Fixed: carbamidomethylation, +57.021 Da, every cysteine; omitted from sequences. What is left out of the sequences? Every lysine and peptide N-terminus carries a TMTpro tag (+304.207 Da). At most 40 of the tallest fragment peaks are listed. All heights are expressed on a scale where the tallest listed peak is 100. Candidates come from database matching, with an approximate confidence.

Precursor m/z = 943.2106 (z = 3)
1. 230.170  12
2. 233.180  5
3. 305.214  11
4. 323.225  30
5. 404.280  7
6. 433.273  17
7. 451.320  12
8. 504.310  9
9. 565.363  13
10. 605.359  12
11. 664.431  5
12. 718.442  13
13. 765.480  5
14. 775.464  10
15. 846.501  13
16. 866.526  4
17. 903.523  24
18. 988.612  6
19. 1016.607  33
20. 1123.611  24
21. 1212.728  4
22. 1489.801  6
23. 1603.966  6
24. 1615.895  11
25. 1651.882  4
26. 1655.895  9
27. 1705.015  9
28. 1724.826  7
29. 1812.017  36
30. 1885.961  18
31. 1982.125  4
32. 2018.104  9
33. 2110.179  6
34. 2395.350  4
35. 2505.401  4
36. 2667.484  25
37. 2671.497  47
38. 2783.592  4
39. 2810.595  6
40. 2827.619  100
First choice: QAGVDAVKIITGSDLQVYSVR
Posterior probability: 90%
Other contenders: none
Molecular formula: C113[13C]14H213N29[15N]4O38; Precursor error: -0.0 ppm; Cleavages seen: 5 of 20; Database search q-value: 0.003; Protein match: Uncharacterized protein C2orf42 homolog (CUNH2orf42, A0A9F5IQE1); Residues: 58-78; Species: Python bivittatus; Neutral mass: 2826.610 Da; Stretches of unproven order: G3-A6, V7-I10, G12-R21
Assigned peaks:
ion	m/z
cleaved tag	305.214
b1+	433.273
b2+	504.310
y5-H2O+	605.359
y7-H2O+	846.501
y10+	1123.611
b10+	1603.966
b11+	1705.015
y15+	1982.125
y20+	2395.350
parent+	2827.619

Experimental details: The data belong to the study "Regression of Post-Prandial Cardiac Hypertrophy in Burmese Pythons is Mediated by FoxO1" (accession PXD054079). Sampled organism(s): Python bivittatus. Sample conditions: material: heart ventricle tissue; mixed: pooled feeding timepoints (TMT multiplex). Proteolytic enzyme: trypsin. Acquisition instrument: Q Exactive HF-X. Peaks come from MaxQuant's processed lists, in which most multiply charged fragments are given as 1+.